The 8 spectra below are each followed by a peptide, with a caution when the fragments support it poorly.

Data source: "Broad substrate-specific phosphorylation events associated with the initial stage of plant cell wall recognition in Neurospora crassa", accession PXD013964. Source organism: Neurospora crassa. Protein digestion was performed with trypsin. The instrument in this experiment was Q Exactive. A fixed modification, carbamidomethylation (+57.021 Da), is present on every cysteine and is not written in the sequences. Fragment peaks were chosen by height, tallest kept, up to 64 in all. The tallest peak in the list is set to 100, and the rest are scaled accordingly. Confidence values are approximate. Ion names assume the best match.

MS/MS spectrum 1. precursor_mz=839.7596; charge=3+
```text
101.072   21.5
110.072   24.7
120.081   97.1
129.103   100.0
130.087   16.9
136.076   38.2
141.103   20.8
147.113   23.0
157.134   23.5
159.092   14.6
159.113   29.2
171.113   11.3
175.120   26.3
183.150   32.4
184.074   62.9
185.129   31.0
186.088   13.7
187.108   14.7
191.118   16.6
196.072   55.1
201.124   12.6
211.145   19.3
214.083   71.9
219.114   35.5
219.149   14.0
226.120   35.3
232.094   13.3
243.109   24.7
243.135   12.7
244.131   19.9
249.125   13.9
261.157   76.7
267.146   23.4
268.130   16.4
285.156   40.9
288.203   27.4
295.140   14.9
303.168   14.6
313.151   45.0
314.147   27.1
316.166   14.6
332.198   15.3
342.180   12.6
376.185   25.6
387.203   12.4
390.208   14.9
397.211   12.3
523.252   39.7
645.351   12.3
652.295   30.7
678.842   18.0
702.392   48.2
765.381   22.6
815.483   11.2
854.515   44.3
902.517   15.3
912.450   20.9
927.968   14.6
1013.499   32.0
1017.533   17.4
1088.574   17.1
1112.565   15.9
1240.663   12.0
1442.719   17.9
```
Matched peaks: 147.11: y1+ +K, 261.16: y2+ +N, 376.19: y3+ +D, 523.25: y4+ +F, 652.30: y5+ +E, 765.38: y6+ +L, 912.45: y7+ +F, 1013.50: y8+ +T, 1112.57: y9+ +V, 1240.66: y10+ +K, 1442.72: y12+ +SD, 927.97: y16++, 232.09: b3+ +GSS, 129.10: y1-H2O+, 130.09: y1-NH3+, 244.13: y2-NH3+, 214.08: b3-H2O+, 313.15: b4-H2O+, 314.15: internal ANQ, 332.20: internal FAL, 342.18: internal NQV, 101.07: Imm-Q, 120.08: Imm-F
Match: GSSVFALANQVSDKVTFLEFDNK with an M+1 precursor [98%]
Species: Neurospora crassa

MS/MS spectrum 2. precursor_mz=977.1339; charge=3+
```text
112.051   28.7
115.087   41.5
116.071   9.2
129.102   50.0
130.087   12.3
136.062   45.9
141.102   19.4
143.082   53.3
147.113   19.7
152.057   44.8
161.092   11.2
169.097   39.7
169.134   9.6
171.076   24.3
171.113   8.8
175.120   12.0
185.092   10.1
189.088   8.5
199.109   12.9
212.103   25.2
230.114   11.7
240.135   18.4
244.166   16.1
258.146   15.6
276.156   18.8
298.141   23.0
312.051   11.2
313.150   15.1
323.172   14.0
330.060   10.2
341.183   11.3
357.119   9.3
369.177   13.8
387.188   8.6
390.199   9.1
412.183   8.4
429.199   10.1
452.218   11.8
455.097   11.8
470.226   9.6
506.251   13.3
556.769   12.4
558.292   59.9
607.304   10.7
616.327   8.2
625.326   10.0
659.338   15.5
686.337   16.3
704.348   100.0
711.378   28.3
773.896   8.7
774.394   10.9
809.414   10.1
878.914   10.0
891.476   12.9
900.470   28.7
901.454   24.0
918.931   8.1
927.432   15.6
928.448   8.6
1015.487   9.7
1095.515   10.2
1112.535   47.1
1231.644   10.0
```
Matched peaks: 147.11: y1+ +K, 276.16: y2+ +E, 390.20: y3+ +N, 558.29: y5+ +PA, 659.34: y6+ +T, 901.45: y9+ +GNA, 1015.49: y10+ +N, 1112.54: y11+ +P, 556.77: y11++, 607.30: y12++ +T, 129.10: y1-H2O+, 130.09: y1-NH3+, 258.15: y2-H2O+, 1095.52: y11-NH3+, 625.33: b5-NH3+, 711.38: b6-H3PO4+, 773.90: b15-H3PO4++, 809.41: b16-H3PO4++, 240.14: internal PAA, 298.14: internal PAE, 313.15: internal TPN, 341.18: internal TPAA, 369.18: internal PAEA, 412.18: internal PANE, 470.23: internal PAEAT, 774.39: b15-H3PO4++ 13C
Match: KRDELS(+79.97)PTPAATPAEATPNGNATPANEK with an M+1 precursor [55%] / KRDELSPTPAAT(+79.97)PAEATPNGNATPANEK with an M+1 precursor [25%] / KRDELSPT(+79.97)PAATPAEATPNGNATPANEK with an M+1 precursor [10%]
Species: Neurospora crassa

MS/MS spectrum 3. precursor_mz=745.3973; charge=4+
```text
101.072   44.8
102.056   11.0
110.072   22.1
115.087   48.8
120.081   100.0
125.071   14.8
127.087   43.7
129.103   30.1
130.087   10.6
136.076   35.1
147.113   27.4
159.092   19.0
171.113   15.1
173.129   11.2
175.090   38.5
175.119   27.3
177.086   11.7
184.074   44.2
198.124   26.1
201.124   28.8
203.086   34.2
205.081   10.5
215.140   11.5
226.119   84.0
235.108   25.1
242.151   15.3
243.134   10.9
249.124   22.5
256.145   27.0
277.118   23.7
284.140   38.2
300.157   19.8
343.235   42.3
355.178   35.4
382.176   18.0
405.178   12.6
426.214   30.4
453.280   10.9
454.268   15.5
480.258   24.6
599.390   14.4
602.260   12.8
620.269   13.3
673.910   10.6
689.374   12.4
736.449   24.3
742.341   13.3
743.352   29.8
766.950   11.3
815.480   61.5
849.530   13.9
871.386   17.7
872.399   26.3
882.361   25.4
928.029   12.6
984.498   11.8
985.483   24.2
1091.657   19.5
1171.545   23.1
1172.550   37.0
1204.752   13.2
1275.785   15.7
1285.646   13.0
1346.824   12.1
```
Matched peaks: 147.11: y1+ +K, 343.24: y3+ +PV, 599.39: y5+ +KQ, 736.45: y6+ +H, 849.53: y7+ +I, 1091.66: y9+ +EL, 1204.75: y10+ +I, 1275.79: y11+ +A, 1346.82: y12+ +A, 673.91: y12++, 766.95: y13++ +W, 815.48: y14++ +P, 928.03: y16++ +PQ, 277.12: b2+ +FE, 405.18: b3+ +Q, 620.27: b5+ +TN, 882.36: b7+ +FD, 129.10: y1-H2O+, 130.09: y1-NH3+, 453.28: y4-H2O+, 454.27: y4-NH3+, 602.26: b5-H2O+, 249.12: a2+, 355.18: internal PWA, 426.21: internal PWAA, 101.07: Imm-Q, 102.06: Imm-E, 110.07: Imm-H, 120.08: Imm-F, 159.09: Imm-W
Match: FEQTNFDLQPQPWAAIELIHKQPVK with an M+1 precursor [98%]
Species: Neurospora crassa

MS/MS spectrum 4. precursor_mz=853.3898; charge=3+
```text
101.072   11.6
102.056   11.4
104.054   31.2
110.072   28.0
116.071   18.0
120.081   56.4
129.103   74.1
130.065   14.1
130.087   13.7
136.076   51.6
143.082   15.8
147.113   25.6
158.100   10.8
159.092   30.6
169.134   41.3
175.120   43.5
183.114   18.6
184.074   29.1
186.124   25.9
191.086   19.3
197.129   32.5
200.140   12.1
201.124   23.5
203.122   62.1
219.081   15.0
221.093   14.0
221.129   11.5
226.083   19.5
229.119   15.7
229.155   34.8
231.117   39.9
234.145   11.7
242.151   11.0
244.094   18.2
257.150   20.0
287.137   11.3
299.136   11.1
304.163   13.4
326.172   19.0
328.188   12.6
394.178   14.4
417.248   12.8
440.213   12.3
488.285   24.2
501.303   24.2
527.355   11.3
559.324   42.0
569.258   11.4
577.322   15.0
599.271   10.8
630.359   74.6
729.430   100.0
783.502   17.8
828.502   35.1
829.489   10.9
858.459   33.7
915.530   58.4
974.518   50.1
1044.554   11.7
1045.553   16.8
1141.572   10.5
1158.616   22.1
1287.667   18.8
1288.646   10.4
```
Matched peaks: 175.12: y1+ +R, 304.16: y2+ +E, 417.25: y3+ +I, 488.29: y4+ +A, 559.32: y5+ +A, 630.36: y6+ +A, 729.43: y7+ +V, 828.50: y8+ +V, 915.53: y9+ +S, 1158.62: y11+ +NE, 1287.67: y12+ +E, 231.12: b2+ +MV, 394.18: b3+ +Y, 287.14: y2-NH3+, 203.12: a2+, 143.08: internal AA, 169.13: internal PV-CO, 191.09: internal SM-CO, 197.13: internal PV, 201.12: internal VE-CO, 219.08: internal SM, 226.08: internal EN-H2O, 229.12: internal VE, 242.15: internal VAA, 244.09: internal EN, 326.17: internal PVE, 440.21: internal PVEN, 569.26: internal PVENE, 102.06: Imm-E, 104.05: Imm-M, 136.08: Imm-Y
Match: MVYSTCSMN(+0.98)PVENESVVAAAIER [65%] / MVYSTCSMNPVENESVVAAAIER with an M+1 precursor [25%]
Species: Neurospora crassa

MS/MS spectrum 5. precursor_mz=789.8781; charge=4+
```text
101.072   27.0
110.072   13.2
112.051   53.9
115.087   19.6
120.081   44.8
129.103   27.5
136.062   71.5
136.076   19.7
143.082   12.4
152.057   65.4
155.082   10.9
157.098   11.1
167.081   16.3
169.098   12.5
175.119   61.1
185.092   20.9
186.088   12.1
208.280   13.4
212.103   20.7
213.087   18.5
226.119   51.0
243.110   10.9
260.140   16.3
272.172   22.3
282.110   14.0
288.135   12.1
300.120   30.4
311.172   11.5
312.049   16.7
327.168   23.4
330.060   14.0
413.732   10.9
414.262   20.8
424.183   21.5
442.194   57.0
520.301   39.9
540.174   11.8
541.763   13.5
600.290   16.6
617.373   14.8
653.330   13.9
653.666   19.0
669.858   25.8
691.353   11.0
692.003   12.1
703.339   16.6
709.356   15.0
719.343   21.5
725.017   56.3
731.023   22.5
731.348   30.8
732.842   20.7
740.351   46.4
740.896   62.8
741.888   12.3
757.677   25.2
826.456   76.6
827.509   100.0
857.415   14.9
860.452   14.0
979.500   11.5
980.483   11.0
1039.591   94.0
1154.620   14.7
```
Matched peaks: no assignments
Match: unidentified

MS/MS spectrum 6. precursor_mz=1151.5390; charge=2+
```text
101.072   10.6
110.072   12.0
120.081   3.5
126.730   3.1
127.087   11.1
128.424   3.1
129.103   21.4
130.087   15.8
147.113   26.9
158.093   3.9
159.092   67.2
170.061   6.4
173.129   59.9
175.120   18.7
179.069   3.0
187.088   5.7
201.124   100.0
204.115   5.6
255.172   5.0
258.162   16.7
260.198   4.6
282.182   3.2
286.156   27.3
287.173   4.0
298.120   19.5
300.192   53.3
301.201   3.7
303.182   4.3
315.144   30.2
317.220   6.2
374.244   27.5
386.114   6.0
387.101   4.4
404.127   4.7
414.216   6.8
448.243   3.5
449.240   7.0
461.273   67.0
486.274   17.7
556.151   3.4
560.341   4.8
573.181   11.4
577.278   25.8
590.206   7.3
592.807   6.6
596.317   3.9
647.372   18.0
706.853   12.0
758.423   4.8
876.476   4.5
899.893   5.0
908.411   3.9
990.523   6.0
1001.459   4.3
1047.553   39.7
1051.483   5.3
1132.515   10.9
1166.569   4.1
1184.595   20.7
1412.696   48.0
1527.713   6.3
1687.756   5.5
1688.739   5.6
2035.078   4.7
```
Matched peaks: 147.11: y1+ +K, 260.20: y2+ +I, 317.22: y3+ +G, 374.24: y4+ +G, 461.27: y5+ +S, 560.34: y6+ +V, 647.37: y7+ +S, 876.48: y9+ +TQ, 990.52: y10+ +N, 1047.55: y11+ +G, 1184.60: y12+ +H, 592.81: y12++, 1412.70: y14+ +PM, 706.85: y14++, 1527.71: y15+ +D, 1687.76: y16+ +C, 908.41: y17++ +Q, 1001.46: y18++ +W, 201.12: b2+ +TV, 300.19: b3+ +V, 486.27: b4+ +W, 129.10: y1-H2O+, 130.09: y1-NH3+, 899.89: y17-NH3++, 282.18: b3-H2O+, 596.32: b5-H2O+, 173.13: a2+, 258.16: internal VW-CO, 286.16: internal VW, 315.14: internal WQ, 404.13: internal QCD, 414.22: internal VWQ, 590.21: internal WQCD, 101.07: Imm-Q, 110.07: Imm-H, 159.09: Imm-W
Match: TVVWQCDPMHGNTQSVSGGIK with an M+1 precursor [99%]
Species: Neurospora crassa

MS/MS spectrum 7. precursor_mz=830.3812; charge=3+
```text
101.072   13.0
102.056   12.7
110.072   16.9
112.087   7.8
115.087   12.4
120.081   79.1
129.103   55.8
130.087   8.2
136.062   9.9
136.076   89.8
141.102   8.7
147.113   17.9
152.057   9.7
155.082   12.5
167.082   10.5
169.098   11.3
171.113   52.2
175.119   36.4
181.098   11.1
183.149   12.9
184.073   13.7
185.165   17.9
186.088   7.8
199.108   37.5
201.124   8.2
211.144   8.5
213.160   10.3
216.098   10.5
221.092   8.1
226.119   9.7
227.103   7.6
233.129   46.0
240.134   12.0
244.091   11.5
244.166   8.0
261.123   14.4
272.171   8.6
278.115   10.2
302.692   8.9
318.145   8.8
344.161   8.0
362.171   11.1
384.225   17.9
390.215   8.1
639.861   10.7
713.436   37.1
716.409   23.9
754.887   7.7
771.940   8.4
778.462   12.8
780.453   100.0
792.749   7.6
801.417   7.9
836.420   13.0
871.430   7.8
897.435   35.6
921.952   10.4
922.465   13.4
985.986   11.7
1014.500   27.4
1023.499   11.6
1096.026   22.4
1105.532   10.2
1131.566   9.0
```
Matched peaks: 175.12: y1+ +R, 897.44: y8+, 199.11: b2+ +TP, 362.17: b3+ +Y, 871.43: y17-H3PO4++, 921.95: y18-H3PO4++, 985.99: y20-H3PO4++, 1014.50: y21-H3PO4++, 1096.03: y22-H3PO4++, 181.10: b2-H2O+, 344.16: b3-H2O+, 171.11: a2+, 186.09: internal GGA, 278.12: internal YGG, 318.15: internal PYG, 110.07: Imm-H, 112.09: Imm-R-NH3, 136.08: Imm-Y
Match: TPYGGATAYGGIGSRT(+79.97)PAWHSGSR with an M+2 precursor [70%] / TPYGGATAYGGIGS(+79.97)RTPAWHSGSR with an M+2 precursor [10%]
Species: Neurospora crassa

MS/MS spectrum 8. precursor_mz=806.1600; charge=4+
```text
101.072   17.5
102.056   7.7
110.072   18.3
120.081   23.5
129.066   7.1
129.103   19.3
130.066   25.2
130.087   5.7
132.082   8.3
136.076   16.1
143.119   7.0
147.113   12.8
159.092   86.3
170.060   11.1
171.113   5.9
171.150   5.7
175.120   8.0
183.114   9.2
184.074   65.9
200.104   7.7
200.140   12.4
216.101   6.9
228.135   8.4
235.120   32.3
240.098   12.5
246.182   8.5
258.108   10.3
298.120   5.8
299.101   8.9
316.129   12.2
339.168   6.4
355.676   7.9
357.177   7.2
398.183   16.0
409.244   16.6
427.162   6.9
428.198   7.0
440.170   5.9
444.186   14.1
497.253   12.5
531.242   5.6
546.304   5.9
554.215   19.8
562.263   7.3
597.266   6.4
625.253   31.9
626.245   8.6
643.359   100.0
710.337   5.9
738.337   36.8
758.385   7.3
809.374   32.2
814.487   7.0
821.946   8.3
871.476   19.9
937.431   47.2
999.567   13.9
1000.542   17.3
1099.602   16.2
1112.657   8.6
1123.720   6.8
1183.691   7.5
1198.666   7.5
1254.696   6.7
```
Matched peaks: 147.11: y1+ +K, 246.18: y2+ +V, 409.24: y3+ +Y, 546.30: y4+ +H, 643.36: y5+ +P, 758.39: y6+ +D, 871.48: y7+ +L, 999.57: y8+ +K, 1112.66: y9+ +L, 1183.69: y10+ +A, 821.95: y15++, 440.17: b4+, 554.22: b5+ +N, 625.25: b6+ +A, 738.34: b7+ +L, 809.37: b8+ +A, 937.43: b9+ +Q, 562.26: b10++ +W, 129.10: y1-H2O+, 130.09: y1-NH3+, 710.34: a7+, 143.12: internal VA-CO, 171.11: internal VA, 200.10: internal AQ, 200.14: internal QV-CO, 228.14: internal QV, 235.12: internal PH, 240.10: internal EQ-H2O, 258.11: internal EQ, 298.12: internal WE-H2O, 316.13: internal WE, 339.17: internal EQV-H2O, 357.18: internal EQV, 398.18: internal PHY, 444.19: internal QWE, 497.25: internal PHYV, 101.07: Imm-Q, 102.06: Imm-E, 110.07: Imm-H, 136.08: Imm-Y, 159.09: Imm-W
Match: AACHNALAQWEQVVADTTAALKLDPHYVK with an M+1 precursor [95%]
Species: Neurospora crassa